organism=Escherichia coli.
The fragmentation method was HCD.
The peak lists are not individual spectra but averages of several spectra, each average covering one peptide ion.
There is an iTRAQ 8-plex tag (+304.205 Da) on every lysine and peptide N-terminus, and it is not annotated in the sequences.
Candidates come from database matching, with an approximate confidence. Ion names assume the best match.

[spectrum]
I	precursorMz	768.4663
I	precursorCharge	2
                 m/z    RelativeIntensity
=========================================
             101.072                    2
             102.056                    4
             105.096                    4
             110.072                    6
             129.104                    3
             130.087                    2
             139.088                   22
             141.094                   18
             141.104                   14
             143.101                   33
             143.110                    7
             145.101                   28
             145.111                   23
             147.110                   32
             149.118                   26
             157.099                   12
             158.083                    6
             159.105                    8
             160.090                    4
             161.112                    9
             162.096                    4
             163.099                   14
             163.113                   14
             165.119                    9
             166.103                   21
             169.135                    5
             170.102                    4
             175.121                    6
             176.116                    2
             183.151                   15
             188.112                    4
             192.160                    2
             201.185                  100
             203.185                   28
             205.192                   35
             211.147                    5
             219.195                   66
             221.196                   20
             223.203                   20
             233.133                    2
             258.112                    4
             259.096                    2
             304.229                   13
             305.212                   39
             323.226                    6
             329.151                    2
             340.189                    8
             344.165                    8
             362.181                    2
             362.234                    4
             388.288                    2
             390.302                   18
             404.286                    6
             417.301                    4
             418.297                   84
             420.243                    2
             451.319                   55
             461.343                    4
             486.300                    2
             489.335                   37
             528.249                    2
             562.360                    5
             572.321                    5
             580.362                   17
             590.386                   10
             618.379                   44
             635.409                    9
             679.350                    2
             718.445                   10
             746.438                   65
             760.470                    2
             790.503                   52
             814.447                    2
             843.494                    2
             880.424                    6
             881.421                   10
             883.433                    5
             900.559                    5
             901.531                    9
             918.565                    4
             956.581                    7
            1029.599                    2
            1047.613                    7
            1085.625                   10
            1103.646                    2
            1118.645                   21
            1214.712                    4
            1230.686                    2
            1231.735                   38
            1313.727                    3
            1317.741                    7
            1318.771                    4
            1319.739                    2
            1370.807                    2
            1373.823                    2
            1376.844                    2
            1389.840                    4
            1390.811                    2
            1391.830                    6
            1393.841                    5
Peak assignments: 451.319 = y1 | 580.362 = y2 | 790.503 = y4 | 918.565 = y5 | 1047.613 = y6 | 1118.645 = y7 | 418.297 = b1 | 489.335 = b2 | 618.379 = b3 | 746.438 = b4 | 843.494 = b5 | 956.581 = b6 | 1085.625 = b7 | 562.360 = y2-18 | 900.559 = y5-18 | 901.531 = y5-17 | 1029.599 = y6-18 | 390.302 = a1 | 461.343 = a2 | 590.386 = a3 | 718.445 = a4 | 329.151 = int. AEQ | 340.189 = int. PIE | 101.072 = imm Q | 102.056 = imm E | 305.212 = cleaved tag
Potential peptides:
- LAEQPIEK, 0.99
Modified residues: only the fixed ones | Monoisotopic mass: 1534.9180 Da | Intensity explained: 39% | From protein: Iron-sulfur cluster repair protein YtfE (ytfE, P69506) | Order not shown by the fragments: none